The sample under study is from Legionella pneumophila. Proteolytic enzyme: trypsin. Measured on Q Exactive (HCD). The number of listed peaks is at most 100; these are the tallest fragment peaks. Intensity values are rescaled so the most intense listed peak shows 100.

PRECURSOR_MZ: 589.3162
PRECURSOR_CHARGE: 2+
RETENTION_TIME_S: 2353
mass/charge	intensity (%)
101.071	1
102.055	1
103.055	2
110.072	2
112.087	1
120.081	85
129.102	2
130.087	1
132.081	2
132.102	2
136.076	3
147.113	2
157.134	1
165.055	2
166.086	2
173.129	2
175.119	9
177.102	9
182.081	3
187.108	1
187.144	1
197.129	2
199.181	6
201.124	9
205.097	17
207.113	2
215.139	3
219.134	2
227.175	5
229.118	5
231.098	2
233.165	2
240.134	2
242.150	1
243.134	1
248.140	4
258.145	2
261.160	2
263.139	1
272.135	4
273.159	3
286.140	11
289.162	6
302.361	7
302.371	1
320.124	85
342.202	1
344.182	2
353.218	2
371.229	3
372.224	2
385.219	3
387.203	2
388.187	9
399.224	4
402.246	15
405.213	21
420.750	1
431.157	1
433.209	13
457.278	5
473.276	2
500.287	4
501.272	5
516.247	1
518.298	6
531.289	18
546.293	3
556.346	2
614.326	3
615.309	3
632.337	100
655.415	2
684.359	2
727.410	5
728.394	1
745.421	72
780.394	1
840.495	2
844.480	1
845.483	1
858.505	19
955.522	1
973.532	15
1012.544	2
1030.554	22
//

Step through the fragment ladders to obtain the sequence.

Neutral precursor mass: 1176.618 Da, from m/z 589.3162 at charge 2+.

The y ladder begins at 19.018 (water plus a proton) and is read from the C-terminus:
y1 175.119: +156.101 = R
y2 289.162: +114.043 = N
y3 402.246: +113.084 = L/I
y4 531.289: +129.043 = E
y5 632.337: +101.048 = T
y6 745.421: +113.084 = L/I
y7 858.505: +113.084 = L/I
y8 973.532: +115.027 = D
y9 1030.554: +57.022 = G
Step from the final y ion to the whole peptide (MH+): 147.07 = F

b series, read from the N-terminus, starting from a proton (1.007):
b2 205.097: +204.090 = perhaps F + G (order unknown)
b3 320.124: +115.027 = D
b4 433.209: +113.085 = L/I
b5 546.293: +113.084 = L/I

The spectrum is assigned to FGDLLTELNR, calculated mass 1176.614 Da. Caveat: nothing in these steps tells L from I.

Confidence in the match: very high
Matched peaks:
- imm. E, 102.055
- imm. R-NH3, 112.087
- imm. F, 120.081
- y1, 175.119
- a2, 177.102
- internal LT-CO, 187.144
- internal LT-H2O, 197.129
- internal LL-CO, 199.181
- internal DL-CO, 201.124
- b2, 205.097
- internal LT, 215.139
- internal LL, 227.175
- internal DL, 229.118
- internal TE, 231.098
- internal EL, 243.134
- y2-NH3, 272.135
- internal GDL, 286.140
- y2, 289.162
- b3, 320.124
- internal DLL, 342.202
- internal LTE, 344.182
- y3-NH3, 385.219
- internal GDLL, 399.224
- y3, 402.246
- a4, 405.213
- y7-H2O++, 420.750
- b4, 433.209
- a5, 518.298
- y4, 531.289
- b5, 546.293
- y5-H2O, 614.326
- y5-NH3, 615.309
- y5, 632.337
- y6-H2O, 727.410
- y6-NH3, 728.394
- y6, 745.421
- y7-H2O, 840.495
- y7, 858.505
- y8-H2O, 955.522
- y8, 973.532
- y9-H2O, 1012.544
- y9, 1030.554